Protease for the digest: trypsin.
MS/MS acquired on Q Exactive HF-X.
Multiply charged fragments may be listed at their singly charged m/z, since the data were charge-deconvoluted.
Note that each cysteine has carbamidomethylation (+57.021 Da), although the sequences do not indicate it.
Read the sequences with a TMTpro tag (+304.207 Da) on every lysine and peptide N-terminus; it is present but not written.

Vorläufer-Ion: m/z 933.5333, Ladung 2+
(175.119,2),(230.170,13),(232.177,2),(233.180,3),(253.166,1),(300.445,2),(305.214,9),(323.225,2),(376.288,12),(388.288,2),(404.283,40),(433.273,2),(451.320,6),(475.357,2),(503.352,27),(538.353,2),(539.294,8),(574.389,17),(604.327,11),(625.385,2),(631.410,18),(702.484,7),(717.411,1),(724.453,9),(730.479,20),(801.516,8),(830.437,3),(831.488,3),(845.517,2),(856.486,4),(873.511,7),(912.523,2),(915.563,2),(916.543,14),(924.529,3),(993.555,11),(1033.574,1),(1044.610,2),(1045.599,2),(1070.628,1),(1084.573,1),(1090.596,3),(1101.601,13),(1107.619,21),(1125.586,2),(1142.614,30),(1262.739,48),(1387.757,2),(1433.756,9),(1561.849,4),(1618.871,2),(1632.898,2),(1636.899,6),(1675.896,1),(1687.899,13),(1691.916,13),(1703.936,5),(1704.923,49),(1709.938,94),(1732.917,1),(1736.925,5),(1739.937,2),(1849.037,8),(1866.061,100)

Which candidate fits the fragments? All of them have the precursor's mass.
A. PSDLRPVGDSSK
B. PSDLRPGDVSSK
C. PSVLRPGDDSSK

PSDLRPGDVSSK (B).

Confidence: near certain
What each peak is: prec (1866.061) | y(9) (1262.739) | b(8) (1142.614) | y(7) (993.555) | b(3) (604.327) | whole tag (305.214) | y(4) (724.453) | b(5) (873.511) | y(1) (451.320) | b(5)-17 (856.486) | prec-18^2 (924.529) | y(3) (625.385) | y(2) (538.353) | a(5) (845.517) | b(8)-17 (1125.586) | b(4) (717.411)